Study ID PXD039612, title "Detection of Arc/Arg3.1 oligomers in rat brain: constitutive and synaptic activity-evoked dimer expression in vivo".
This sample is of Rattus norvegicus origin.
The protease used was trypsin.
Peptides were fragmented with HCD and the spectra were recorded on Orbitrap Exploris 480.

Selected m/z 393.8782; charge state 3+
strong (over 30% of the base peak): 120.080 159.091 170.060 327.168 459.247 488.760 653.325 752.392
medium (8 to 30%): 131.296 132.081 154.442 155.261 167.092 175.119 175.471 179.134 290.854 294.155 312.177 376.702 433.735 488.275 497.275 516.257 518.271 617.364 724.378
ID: WQIVH[Carbamidomethyl]FHR - probable, 90%
PTMs: carbamidomethylation on H5 | Mass error: +2.6 ppm | Intensity explained: 61% | Cleavages seen: 6 of 7 | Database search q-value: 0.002 | Taxon: Rattus norvegicus | Neutral mass: 1178.613 Da | Order not fixed by the main ion series: Q2-I3
Fragment assignments:
175.119	y(1)
312.177	y(2)
459.247	y(3)
653.325	y(4)
327.168	y(4)++
752.392	y(5)
376.702	y(5)++
497.275	y(7)++
488.760	y(7)-NH3++
294.155	internal VH[Carbamidomethyl]
120.080	imm F
159.091	imm W